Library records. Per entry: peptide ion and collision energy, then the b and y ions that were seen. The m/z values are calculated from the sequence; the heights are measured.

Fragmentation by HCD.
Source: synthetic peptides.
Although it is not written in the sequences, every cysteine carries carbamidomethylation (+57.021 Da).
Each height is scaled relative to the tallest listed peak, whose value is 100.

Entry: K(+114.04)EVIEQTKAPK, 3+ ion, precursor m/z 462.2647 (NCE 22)
147.1128 <28.0%> y1
244.1656 <23.0%> y2
315.2027 <23.0%> y3
336.7056 <29.0%> y6^2+
357.1951 <10.0%> b5^2+
372.1878 <23.0%> b2
401.2269 <20.0%> y7^2+
457.7689 <47.0%> y8^2+
471.2562 <61.0%> b3
507.3031 <100.0%> y9^2+
544.3453 <34.0%> y5
571.3142 <43.0%> b9^2+
571.8244 <82.0%> y10^2+
584.3402 <46.0%> b4
619.8406 <37.0%> b10^2+
672.4039 <32.0%> y6
713.3828 <42.0%> b5
801.4465 <26.0%> y7

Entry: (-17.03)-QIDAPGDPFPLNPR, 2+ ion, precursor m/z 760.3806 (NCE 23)
225.1234 <2.0%> b2
272.1717 <22.0%> y2
340.1503 <15.0%> b3
386.2146 <9.0%> y3
411.1874 <15.0%> b4
420.7400 <4.0%> y7^2+
508.2402 <1.0%> b5
555.2905 <100.0%> y10^2+
565.2617 <1.0%> b6
590.8091 <6.0%> y11^2+
596.3515 <31.0%> y5
648.3226 <1.0%> y12^2+
680.2886 <8.0%> b7
743.4199 <2.0%> y6
777.3414 <2.0%> b8
840.4727 <54.0%> y7
924.4098 <2.0%> b9
955.4996 <3.0%> y8
1012.5211 <4.0%> y9
1109.5739 <22.0%> y10

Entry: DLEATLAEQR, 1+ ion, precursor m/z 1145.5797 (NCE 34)
175.1190 <59.0%> y1
229.1183 <13.0%> b2
303.1775 <100.0%> y2
358.1609 <21.0%> b3
429.1980 <20.0%> b4
432.2201 <9.0%> y3
503.2572 <12.0%> y4
530.2457 <28.0%> b5
616.3413 <9.0%> y5
643.3297 <11.0%> b6
714.3668 <15.0%> b7
717.3890 <6.0%> y6
788.4261 <64.0%> y7
843.4094 <3.0%> b8
917.4687 <7.0%> y8
1030.5527 <94.0%> y9